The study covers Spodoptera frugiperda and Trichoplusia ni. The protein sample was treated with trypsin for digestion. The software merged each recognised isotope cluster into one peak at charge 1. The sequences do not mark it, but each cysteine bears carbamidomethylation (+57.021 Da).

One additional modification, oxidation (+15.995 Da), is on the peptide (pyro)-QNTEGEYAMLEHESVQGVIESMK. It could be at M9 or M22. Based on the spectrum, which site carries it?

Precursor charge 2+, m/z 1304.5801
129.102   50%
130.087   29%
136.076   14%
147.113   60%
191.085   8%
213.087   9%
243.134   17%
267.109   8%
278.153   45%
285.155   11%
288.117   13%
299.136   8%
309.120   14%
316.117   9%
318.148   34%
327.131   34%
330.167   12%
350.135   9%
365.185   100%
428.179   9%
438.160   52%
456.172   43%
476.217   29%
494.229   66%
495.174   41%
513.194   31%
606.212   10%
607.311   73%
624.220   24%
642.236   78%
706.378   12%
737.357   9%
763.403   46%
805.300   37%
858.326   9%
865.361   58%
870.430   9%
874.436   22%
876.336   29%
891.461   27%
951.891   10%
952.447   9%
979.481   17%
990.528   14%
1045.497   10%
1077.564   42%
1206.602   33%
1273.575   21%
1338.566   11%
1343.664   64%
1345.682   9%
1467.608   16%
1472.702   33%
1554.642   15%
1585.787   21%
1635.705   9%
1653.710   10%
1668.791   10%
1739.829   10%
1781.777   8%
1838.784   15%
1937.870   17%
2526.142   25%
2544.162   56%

The modification is on M9: (pyro)-QNTEGEYAM(ox)LEHESVQGVIESMK. The site that agrees with y3 at 365.185, y4 at 494.229 and y5 at 607.311 is M9 and not M22.

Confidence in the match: 0.99
Peak annotations:
y1-H2O: 129.10
y1-NH3: 130.09
immonium Y: 136.08
y1: 147.11
int(LE): 243.13
int(EH): 267.11
y2: 278.15
int(VQG): 285.16
int(TEG): 288.12
a3: 299.14
b3-H2O: 309.12
int(EGE): 316.12
b3: 327.13
int(IES): 330.17
int(GEY): 350.14
y3: 365.19
a4: 428.18
b4-H2O: 438.16
b4: 456.17
y4-H2O: 476.22
y4: 494.23
b5: 513.19
y5: 607.31
b6-H2O: 624.22
b6: 642.24
y6: 706.38
y7: 763.40
b7: 805.30
b8-H2O: 858.33
y8-NH3: 874.44
b8: 876.34
y8: 891.46
b17^2: 951.89
y9: 990.53
y10: 1077.56
y11: 1206.60
b12-CH4SO: 1338.57
y12: 1343.66
b13-CH4SO: 1467.61
y13: 1472.70
b14-CH4SO: 1554.64
y14: 1585.79
b15-CH4SO: 1653.71
b17-CH4SO: 1838.78